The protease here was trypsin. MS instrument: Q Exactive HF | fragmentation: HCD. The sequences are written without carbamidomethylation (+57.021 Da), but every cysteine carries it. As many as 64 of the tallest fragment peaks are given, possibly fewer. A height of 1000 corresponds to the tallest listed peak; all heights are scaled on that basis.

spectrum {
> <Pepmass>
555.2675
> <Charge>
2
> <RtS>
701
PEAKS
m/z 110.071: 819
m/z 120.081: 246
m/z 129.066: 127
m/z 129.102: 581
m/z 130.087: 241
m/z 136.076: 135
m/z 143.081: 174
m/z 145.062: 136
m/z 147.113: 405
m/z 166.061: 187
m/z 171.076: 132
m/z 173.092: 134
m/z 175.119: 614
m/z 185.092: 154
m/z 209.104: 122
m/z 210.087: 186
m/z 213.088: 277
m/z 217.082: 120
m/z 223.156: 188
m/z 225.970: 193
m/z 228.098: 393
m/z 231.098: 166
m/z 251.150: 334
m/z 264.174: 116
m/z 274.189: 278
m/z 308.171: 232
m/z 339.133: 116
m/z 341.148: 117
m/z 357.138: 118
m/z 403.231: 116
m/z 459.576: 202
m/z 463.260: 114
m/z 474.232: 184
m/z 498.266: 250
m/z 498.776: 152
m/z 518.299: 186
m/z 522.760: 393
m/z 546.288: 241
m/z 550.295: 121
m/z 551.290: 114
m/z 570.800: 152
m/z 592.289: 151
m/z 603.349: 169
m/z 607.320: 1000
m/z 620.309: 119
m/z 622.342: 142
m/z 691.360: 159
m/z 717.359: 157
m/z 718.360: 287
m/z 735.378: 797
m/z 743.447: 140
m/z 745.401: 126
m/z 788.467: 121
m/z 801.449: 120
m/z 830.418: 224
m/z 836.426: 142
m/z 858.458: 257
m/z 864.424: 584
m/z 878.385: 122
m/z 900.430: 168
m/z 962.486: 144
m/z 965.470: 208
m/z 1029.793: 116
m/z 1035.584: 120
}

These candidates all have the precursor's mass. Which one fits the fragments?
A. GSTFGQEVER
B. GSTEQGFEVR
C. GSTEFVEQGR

B

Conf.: very high, 99%
Explained peaks:
- imm. F, 120.081
- b2, 145.062
- y1, 175.119
- b3-H2O, 228.098
- y2, 274.189
- b4-H2O, 357.138
- y3, 403.231
- y8-H2O^2+, 474.232
- y4, 550.295
- y5, 607.320
- y6-NH3, 718.360
- y6, 735.378
- y7, 864.424
- y8, 965.470